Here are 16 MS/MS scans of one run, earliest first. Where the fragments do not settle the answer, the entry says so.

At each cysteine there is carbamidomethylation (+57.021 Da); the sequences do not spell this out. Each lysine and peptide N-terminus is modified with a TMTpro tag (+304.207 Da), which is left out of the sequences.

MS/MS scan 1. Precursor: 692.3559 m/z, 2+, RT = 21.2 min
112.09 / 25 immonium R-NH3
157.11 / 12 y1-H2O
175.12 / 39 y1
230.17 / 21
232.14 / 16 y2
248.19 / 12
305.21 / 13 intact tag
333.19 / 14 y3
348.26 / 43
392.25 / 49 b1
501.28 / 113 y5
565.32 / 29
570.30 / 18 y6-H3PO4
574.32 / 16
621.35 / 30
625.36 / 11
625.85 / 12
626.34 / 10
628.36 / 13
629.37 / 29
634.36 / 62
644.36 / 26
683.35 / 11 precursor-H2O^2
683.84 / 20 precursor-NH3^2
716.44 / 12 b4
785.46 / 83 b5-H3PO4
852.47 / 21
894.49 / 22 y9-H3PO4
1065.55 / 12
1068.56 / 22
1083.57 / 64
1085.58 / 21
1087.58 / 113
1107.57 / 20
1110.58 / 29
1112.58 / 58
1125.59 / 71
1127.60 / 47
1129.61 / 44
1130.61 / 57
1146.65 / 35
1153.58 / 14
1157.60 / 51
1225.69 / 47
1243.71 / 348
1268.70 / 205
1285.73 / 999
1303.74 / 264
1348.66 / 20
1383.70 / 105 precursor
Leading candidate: SPARS(ph)PATGR, good, 90%

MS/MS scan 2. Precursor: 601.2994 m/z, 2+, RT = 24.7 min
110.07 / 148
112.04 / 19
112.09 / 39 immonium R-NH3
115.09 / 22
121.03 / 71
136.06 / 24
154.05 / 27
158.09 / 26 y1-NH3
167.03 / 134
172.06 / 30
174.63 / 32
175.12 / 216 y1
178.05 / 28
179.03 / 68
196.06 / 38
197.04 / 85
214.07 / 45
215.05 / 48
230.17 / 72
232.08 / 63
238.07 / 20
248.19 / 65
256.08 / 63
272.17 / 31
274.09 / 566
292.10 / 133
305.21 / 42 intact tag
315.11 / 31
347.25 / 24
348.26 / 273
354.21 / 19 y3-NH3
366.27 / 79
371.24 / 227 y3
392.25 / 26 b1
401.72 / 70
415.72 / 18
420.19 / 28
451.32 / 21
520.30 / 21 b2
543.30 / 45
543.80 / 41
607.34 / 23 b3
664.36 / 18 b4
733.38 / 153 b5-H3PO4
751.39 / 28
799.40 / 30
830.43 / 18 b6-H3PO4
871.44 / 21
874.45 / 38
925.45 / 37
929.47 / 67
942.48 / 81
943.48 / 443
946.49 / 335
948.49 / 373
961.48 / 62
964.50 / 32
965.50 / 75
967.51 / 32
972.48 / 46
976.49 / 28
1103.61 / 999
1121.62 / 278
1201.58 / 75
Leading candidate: SQSGS(ph)PVR, good, 90%

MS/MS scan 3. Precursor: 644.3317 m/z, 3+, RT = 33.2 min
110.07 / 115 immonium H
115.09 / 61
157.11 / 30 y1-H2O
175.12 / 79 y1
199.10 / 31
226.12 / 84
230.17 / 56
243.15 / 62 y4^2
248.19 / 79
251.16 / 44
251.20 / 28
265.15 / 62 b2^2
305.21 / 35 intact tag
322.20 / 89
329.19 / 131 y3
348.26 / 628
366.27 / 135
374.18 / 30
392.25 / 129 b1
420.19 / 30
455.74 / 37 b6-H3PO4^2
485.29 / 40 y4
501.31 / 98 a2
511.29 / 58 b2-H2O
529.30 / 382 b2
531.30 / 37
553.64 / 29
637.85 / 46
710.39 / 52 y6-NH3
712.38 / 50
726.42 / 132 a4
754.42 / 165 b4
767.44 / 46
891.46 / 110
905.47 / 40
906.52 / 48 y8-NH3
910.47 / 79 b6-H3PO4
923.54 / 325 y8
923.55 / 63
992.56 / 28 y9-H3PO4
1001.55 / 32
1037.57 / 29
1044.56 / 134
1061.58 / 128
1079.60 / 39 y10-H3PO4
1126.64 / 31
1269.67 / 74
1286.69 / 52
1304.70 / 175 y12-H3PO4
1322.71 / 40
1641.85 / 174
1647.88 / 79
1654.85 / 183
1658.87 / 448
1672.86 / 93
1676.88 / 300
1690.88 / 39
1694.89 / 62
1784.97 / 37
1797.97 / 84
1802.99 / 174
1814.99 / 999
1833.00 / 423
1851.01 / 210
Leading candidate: SHPQSS(ph)PVLERPGR, good, 90%; SHPQS(ph)SPVLERPGR, speculative, 5%
The site of the modification is ambiguous.

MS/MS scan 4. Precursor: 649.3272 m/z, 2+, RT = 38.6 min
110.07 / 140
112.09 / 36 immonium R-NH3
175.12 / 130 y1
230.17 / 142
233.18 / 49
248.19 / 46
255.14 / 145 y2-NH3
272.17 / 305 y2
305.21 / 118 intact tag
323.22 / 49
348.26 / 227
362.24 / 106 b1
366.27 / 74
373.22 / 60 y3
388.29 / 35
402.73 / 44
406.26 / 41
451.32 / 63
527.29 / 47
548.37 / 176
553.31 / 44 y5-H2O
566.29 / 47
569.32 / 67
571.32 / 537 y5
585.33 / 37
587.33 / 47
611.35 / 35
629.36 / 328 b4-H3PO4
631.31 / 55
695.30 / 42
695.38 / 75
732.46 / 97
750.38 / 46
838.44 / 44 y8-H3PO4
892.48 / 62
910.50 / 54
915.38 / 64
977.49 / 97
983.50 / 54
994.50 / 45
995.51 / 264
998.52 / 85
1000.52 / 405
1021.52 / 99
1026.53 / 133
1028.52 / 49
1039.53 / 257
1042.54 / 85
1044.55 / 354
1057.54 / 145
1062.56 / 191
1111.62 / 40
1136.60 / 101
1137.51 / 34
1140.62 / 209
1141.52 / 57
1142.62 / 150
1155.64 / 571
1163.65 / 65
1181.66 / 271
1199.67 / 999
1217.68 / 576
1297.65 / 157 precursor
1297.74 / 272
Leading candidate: GPTS(ph)PTTPR, good, 95%; GPT(ph)SPTTPR, speculative, 5%
The site of the modification is ambiguous.

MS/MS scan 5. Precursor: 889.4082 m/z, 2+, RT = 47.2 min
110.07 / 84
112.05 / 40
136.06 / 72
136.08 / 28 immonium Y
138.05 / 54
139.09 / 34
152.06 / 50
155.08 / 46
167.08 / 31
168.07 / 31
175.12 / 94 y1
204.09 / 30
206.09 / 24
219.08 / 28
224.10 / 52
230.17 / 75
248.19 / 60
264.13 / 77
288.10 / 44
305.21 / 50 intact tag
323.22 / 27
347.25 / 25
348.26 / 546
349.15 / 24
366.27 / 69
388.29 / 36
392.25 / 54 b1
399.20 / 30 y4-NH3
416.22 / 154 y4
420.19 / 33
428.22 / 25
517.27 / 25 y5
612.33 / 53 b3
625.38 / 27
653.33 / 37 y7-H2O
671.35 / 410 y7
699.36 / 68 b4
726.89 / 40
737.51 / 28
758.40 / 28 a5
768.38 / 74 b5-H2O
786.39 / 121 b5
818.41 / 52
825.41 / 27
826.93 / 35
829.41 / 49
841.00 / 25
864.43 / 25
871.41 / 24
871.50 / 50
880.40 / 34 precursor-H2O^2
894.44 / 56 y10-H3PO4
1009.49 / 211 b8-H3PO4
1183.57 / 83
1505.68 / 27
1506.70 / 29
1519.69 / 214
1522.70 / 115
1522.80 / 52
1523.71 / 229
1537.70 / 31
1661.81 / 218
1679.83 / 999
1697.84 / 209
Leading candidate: SGYSSPGS(ph)PGTPGSR, good, 95%

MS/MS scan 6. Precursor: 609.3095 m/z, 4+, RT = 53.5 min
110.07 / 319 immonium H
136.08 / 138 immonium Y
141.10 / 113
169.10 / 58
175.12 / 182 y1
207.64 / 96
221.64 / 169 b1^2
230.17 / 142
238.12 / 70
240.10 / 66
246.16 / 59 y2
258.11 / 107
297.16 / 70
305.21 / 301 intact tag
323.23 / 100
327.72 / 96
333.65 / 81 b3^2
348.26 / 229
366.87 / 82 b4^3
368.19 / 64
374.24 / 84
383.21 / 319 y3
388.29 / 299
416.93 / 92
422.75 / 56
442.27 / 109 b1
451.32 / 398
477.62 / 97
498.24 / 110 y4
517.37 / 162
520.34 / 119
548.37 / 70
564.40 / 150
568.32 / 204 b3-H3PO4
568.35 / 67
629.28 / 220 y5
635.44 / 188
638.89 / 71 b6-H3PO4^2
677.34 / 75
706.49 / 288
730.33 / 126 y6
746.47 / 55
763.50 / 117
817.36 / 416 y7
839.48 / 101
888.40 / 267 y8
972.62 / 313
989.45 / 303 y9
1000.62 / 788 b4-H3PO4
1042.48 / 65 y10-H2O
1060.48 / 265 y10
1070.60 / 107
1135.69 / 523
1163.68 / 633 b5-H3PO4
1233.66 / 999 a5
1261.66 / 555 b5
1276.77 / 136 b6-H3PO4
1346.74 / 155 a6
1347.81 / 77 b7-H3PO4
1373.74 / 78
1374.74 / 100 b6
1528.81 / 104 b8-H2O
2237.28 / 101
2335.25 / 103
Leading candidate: HGS(ph)KYLATASTMDHAR, firm, 99%

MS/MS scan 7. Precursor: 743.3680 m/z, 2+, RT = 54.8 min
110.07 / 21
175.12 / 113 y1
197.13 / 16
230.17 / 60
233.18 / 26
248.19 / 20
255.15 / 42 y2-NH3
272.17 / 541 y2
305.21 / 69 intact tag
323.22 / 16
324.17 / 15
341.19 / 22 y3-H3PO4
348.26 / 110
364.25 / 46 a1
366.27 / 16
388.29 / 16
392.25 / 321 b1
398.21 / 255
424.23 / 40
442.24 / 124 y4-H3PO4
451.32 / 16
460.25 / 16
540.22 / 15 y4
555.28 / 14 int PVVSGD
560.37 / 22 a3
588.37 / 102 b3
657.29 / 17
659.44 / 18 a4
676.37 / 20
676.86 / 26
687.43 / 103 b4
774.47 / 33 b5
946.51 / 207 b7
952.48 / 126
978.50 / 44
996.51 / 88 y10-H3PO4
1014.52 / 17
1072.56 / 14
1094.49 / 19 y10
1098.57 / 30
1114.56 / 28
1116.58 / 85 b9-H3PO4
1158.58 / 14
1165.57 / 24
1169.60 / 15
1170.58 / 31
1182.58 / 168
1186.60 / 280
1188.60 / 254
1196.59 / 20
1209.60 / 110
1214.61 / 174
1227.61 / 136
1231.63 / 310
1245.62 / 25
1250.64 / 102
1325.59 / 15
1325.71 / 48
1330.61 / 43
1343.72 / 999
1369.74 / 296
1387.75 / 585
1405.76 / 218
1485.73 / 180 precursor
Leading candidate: SPVVSGDTS(ph)PR, firm, 98%

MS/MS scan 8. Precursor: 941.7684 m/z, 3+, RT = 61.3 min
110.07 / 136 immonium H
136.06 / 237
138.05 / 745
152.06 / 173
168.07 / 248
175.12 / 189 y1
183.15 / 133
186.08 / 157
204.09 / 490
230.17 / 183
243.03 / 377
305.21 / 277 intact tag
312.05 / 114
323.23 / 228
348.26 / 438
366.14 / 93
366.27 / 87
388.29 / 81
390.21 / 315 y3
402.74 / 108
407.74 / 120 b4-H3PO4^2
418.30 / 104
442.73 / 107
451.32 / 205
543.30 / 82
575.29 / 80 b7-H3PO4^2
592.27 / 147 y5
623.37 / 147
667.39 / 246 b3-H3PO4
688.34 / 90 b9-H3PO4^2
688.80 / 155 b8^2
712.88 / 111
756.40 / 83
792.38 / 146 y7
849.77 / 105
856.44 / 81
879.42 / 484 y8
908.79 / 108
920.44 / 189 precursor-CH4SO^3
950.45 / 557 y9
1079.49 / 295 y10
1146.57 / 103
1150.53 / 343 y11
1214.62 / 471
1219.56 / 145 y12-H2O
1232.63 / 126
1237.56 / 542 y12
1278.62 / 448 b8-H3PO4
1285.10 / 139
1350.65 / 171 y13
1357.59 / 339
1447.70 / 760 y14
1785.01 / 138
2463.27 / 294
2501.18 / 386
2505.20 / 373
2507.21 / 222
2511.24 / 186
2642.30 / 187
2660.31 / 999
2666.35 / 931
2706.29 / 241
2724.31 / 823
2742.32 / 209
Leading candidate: RHS(ph)FM(ox)STEPLSAEASLSSDSQR, good, 95%

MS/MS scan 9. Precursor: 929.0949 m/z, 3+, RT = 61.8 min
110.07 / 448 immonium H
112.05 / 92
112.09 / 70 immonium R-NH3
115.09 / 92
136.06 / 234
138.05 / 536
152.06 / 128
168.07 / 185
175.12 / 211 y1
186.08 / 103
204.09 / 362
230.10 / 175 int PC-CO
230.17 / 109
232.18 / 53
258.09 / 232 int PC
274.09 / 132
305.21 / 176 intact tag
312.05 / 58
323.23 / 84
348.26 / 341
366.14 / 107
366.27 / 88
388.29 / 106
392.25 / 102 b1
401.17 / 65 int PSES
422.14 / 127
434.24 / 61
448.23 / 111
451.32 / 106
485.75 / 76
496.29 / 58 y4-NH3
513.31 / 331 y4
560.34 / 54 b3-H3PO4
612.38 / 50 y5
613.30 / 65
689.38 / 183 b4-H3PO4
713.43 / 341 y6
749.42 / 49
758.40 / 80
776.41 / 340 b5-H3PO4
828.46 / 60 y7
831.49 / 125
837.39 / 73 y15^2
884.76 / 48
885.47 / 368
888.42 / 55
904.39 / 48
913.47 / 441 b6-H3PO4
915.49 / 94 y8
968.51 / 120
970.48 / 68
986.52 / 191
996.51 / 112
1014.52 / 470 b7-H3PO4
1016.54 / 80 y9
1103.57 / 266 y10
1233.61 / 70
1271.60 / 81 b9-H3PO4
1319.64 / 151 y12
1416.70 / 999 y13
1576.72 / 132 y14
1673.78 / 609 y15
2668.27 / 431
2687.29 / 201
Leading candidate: SVS(ph)ESHTPCPSESTSDTVPLQR, fair, 70%; SVSES(ph)HTPCPSESTSDTVPLQR, speculative, 25%
The site of the modification is ambiguous.

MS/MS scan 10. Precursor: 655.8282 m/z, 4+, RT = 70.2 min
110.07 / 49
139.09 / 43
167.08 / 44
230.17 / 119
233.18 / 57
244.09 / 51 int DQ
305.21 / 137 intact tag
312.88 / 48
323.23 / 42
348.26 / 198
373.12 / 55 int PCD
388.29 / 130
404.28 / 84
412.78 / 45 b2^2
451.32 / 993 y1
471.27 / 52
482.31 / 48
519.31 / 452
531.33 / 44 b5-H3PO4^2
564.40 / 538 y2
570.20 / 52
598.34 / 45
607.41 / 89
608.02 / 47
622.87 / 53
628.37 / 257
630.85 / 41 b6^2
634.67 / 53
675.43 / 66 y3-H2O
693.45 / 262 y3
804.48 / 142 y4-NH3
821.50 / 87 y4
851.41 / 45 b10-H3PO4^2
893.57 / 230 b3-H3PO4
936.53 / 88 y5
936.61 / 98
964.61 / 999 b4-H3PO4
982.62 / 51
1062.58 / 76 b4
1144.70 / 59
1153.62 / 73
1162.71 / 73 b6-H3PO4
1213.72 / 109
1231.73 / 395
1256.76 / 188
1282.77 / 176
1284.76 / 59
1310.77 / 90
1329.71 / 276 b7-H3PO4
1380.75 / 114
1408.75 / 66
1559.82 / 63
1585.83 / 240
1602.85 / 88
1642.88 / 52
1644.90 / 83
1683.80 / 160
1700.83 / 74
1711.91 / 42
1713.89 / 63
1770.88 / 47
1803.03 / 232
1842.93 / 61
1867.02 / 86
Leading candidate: SKS(ph)APTS(ph)PCDQELK, good, 90%; S(ph)KSAPTS(ph)PCDQELK, speculative, 5%
The site of the modification is ambiguous.

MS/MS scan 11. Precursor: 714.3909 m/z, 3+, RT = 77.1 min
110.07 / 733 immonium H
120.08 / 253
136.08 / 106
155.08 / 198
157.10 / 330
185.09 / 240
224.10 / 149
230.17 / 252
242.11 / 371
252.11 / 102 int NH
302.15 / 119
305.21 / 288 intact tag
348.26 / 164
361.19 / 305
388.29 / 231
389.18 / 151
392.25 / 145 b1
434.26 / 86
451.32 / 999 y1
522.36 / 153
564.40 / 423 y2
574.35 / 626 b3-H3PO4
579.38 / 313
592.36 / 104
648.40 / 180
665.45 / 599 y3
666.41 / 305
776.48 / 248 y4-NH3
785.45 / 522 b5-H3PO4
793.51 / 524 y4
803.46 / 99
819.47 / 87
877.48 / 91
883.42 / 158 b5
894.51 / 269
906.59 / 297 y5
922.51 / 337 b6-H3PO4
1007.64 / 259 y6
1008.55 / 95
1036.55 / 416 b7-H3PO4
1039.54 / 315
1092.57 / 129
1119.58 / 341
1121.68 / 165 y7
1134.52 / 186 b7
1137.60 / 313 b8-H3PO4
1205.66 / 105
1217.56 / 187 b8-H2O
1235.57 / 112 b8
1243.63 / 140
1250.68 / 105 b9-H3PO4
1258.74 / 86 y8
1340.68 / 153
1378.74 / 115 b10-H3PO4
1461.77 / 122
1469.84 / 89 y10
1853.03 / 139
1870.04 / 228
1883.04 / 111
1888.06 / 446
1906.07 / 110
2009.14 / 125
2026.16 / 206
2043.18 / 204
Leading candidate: SLS(ph)PNHNTLQTLK, firm, 99%

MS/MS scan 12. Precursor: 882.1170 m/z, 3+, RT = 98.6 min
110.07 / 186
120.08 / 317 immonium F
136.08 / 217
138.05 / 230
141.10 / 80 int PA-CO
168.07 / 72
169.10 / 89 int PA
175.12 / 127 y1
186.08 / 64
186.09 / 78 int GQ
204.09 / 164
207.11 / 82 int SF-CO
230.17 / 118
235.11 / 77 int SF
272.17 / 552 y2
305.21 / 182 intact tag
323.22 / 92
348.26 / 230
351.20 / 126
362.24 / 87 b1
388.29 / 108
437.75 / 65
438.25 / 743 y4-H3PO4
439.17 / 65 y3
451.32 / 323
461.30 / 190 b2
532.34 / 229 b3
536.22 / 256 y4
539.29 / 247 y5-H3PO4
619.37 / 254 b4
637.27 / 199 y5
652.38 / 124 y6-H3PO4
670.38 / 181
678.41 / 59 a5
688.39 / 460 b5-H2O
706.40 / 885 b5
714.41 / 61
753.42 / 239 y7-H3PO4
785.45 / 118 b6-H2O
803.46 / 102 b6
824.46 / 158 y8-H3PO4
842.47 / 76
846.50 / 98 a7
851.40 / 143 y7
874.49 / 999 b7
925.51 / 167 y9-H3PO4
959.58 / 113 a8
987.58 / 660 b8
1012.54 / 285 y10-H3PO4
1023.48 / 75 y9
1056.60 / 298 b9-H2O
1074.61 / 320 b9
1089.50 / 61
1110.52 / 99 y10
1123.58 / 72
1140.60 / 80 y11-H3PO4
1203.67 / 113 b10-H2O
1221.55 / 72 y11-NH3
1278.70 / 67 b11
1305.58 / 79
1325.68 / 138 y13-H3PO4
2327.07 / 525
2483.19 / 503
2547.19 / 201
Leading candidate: GVASSPAISFGQQSTATLTPS(ph)PR, firm, 99%

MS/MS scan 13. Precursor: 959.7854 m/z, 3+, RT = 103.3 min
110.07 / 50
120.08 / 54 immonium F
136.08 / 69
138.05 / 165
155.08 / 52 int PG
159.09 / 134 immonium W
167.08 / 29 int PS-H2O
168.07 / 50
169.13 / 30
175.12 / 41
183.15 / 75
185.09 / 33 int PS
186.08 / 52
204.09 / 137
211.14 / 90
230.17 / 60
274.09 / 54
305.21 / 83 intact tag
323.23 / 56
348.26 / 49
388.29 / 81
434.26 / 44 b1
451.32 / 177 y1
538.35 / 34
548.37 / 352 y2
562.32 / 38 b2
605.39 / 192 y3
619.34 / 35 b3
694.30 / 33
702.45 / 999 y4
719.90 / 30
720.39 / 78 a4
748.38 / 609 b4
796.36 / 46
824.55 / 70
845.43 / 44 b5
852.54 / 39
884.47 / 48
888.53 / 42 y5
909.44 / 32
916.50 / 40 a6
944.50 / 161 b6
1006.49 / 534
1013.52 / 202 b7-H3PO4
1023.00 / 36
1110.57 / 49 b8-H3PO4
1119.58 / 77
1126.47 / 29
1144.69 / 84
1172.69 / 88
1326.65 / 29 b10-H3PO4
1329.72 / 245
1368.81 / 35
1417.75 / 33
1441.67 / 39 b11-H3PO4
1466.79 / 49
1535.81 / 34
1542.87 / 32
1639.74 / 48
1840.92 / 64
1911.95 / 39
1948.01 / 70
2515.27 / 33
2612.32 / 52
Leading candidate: EQGEPVS(ph)PSEDESFSWPGPK, good, 85%

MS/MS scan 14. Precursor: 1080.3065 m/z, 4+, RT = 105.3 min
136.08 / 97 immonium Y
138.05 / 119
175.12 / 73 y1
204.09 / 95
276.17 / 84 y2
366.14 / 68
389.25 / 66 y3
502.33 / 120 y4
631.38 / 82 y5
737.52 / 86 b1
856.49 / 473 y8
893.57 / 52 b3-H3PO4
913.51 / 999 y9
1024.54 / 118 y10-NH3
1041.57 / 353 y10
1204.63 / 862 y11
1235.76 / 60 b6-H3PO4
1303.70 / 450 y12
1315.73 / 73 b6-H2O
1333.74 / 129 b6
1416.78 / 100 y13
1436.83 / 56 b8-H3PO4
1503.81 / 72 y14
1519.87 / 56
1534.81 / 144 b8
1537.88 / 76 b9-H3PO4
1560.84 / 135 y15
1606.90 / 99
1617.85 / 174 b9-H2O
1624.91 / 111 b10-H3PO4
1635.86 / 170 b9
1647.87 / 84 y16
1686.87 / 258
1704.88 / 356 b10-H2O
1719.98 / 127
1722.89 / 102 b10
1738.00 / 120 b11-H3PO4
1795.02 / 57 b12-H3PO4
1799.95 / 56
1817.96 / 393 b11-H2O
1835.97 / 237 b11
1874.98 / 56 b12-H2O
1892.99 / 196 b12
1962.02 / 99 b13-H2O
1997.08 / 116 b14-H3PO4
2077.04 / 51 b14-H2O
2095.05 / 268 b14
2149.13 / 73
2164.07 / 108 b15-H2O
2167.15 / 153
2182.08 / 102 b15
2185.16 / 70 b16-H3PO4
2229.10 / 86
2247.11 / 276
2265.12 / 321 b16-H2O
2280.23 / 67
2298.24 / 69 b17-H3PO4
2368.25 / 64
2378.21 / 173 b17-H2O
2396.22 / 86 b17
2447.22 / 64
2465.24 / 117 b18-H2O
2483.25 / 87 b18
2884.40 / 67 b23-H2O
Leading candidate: KSS(ph)LTQSNTSLGSDSTLSSTSGSLVYQGPGAELLTR, tentative, 55%; KS(ph)SLTQSNTSLGSDSTLSSTSGSLVYQGPGAELLTR, speculative, 35%; KSSLT(ph)QSNTSLGSDSTLSSTSGSLVYQGPGAELLTR, speculative, 5%
The site of the modification is ambiguous.

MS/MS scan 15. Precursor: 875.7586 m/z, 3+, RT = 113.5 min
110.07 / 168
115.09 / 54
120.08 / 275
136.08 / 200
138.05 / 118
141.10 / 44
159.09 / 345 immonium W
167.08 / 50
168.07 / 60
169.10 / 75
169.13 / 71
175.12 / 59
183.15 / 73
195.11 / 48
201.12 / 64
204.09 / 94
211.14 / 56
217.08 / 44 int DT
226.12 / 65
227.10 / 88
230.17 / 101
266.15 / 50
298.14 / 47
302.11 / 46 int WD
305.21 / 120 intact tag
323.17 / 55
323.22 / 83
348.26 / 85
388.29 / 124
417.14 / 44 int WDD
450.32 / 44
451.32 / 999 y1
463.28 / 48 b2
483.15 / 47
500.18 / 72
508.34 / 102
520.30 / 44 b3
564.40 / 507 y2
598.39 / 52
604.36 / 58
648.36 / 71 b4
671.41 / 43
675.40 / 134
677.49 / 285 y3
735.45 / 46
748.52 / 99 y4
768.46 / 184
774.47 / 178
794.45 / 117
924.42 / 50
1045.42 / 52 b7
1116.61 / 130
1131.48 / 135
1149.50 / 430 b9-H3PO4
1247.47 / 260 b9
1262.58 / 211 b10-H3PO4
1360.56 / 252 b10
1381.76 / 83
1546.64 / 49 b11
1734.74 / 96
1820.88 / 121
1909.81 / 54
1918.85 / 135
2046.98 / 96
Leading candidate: GTGQS(ph)DDSDIWDDTALIK, firm, 98%

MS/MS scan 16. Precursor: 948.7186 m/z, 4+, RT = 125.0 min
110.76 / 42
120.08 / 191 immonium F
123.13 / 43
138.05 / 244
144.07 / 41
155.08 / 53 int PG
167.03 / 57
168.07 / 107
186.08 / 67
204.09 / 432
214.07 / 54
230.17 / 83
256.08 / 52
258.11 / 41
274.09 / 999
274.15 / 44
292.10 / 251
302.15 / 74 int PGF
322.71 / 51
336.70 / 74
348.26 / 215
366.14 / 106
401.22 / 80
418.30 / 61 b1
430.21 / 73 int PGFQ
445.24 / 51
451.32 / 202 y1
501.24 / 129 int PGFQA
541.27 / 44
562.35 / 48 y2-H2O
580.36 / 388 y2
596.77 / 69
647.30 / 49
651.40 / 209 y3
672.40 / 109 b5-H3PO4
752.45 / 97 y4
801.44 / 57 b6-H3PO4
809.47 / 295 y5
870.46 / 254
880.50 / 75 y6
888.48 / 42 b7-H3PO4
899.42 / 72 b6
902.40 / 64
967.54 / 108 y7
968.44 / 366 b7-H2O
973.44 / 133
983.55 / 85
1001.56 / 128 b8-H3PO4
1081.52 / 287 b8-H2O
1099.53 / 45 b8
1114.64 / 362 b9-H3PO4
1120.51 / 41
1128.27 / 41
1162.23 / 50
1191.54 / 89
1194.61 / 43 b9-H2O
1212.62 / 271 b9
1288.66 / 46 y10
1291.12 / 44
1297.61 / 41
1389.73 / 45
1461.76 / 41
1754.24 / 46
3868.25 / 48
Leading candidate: LGGS(ph)AESLIPGFQATQGDAFATSSFSAGTAEK, good, 90%

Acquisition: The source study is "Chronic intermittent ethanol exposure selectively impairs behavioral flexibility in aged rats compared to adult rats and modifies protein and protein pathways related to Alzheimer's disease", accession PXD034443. Sample: Rattus norvegicus. Sample details: material: hippocampus; time: aged (70 weeks old at start); extract: phosphopeptide enrichment; tmt mix: ethanol gavage and water gavage rats; fraction: 5. The digesting enzyme was trypsin. Instrument: Q Exactive HF.